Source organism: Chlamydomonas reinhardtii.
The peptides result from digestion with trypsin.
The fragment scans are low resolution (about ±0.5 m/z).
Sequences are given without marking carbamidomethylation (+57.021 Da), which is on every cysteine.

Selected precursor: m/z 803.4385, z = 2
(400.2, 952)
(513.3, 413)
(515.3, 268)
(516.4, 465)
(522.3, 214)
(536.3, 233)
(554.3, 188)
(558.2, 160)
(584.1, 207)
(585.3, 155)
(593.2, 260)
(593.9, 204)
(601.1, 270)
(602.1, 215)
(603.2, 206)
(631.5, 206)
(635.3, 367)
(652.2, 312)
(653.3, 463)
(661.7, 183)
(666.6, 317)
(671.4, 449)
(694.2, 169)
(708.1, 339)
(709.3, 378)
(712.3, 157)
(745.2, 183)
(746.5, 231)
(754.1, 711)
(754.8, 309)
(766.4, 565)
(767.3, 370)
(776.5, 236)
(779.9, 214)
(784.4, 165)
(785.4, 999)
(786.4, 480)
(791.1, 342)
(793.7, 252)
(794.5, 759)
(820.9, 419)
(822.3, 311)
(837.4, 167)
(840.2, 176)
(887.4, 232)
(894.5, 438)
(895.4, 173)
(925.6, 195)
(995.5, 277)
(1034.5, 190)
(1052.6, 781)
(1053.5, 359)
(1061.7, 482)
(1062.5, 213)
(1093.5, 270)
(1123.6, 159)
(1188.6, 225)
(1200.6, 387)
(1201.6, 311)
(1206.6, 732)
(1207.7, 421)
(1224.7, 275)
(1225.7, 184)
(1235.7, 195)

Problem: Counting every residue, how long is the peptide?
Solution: Number of residues: 18.

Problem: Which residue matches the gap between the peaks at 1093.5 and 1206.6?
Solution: A gap of 113.1 fits leucine or isoleucine (L/I), residue mass 113.1.

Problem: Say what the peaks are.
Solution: {"y3": 400.2, "y11": 1052.6, "precursor-H2O++": 794.5, "b15": 1206.6, "y7": 766.4, "y9": 894.5, "b15 isotope": 1207.7, "y4": 513.3, "y6": 709.3, "y11 isotope": 1053.5, "y10": 995.5, "y13": 1224.7, "b14": 1093.5, "b8-H2O": 593.2, "b7-H2O": 536.3, "b15-H2O": 1188.6, "y11-H2O": 1034.5, "b7": 554.3, "y13 isotope": 1225.7, "y9 isotope": 895.4, "b9-H2O": 694.2, "y8": 837.4, "y12": 1123.6, "b9": 712.3}

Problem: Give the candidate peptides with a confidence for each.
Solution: PAAAATAGTGAGPVLPQR (prob. 0.99)

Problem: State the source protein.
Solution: Mediator of RNA polymerase II transcription subunit 14 (CHLRE_03g190550v5, A0A2K3DYA0), residues 1288 to 1305.

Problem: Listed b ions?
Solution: b7, b9, b14 and b15.